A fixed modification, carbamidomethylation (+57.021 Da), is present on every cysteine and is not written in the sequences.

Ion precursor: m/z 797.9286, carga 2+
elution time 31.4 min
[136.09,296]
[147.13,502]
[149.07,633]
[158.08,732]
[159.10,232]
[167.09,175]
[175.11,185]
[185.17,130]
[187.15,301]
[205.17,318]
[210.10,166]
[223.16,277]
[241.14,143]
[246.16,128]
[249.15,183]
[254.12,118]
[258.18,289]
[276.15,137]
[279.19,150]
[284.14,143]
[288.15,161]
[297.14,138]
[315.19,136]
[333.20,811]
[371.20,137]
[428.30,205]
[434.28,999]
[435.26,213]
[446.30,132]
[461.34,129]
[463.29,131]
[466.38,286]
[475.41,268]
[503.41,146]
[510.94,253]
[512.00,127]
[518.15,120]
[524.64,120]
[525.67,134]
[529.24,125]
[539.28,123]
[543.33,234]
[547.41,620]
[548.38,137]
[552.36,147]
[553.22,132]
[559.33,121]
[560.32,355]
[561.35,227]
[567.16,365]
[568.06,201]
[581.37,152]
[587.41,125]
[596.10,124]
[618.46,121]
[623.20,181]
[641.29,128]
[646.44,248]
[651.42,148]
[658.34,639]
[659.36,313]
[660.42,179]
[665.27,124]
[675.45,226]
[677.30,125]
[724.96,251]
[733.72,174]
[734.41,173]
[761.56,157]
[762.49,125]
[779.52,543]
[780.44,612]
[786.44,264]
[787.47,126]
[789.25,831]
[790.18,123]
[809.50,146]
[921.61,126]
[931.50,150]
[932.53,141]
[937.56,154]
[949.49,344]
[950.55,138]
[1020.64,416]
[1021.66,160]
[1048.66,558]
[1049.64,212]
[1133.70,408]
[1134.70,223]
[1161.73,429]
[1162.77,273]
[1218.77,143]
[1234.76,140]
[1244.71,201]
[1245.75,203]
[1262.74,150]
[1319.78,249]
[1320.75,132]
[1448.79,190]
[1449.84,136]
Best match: ASLRDDKYVLTGEK (0.99)
Mods: none
Formula: C69H115N19O24
Theoretical neutral mass: 1593.8362 Da
Bond coverage: 11 of 13
From protein: Acyl-CoA dehydrogenase, mitochondrial, putative (Tb08.29O9.60, Q580I1)
Precursor neutral mass: 1593.843 Da
Ion assignments: 136.09 [imm. Y]; 147.13 [y1]; 159.10 [b2]; 254.12 [b3-H2O]; 258.18 [y2-H2O]; 276.15 [y2]; 315.19 [y3-H2O]; 333.20 [y3]; 428.30 [b4]; 434.28 [y4]; 435.26 [y4 M+1]; 543.33 [b5]; 547.41 [y5]; 548.38 [y5 M+1]; 641.29 [b6-NH3]; 646.44 [y6]; 658.34 [b6]; 659.36 [b6 M+1]; 786.44 [b7]; 787.47 [b7 M+1]; 789.25 [p-H2O^2]; 809.50 [y7]; 931.50 [b8-H2O]; 937.56 [y8]; 949.49 [b8]; 950.55 [b8 M+1]; 1048.66 [b9]; 1049.64 [b9 M+1]; 1161.73 [b10]; 1162.77 [b10 M+1]; 1234.76 [a11]; 1244.71 [b11-H2O]; 1245.75 [b11-NH3]; 1262.74 [b11]; 1319.78 [b12]; 1320.75 [b12 M+1]; 1448.79 [b13]; 1449.84 [b13 M+1]

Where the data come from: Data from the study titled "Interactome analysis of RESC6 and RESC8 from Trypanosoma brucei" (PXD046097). Source species: Trypanosoma brucei. Biotin labelling (100 µM, 20 min), mitochondrial isolation, streptavidin bead pulldown, SDS-aided on-bead precipitation and trypsin digestion; nano-LC on a 65 cm CSH C18 column, Orbitrap Fusion Lumos, DDA with HCD and ion trap MS2. Conditions of this sample: strain: procyclic form 29-13; material: mitochondrial extract; extract: streptavidin pulldown of biotinylated proteins; genotype: parental (no TurboID). enzyme=trypsin. The measurements used Orbitrap Fusion Lumos as the mass spectrometer and HCD for fragmentation. Fragment tolerance: 0.5 m/z.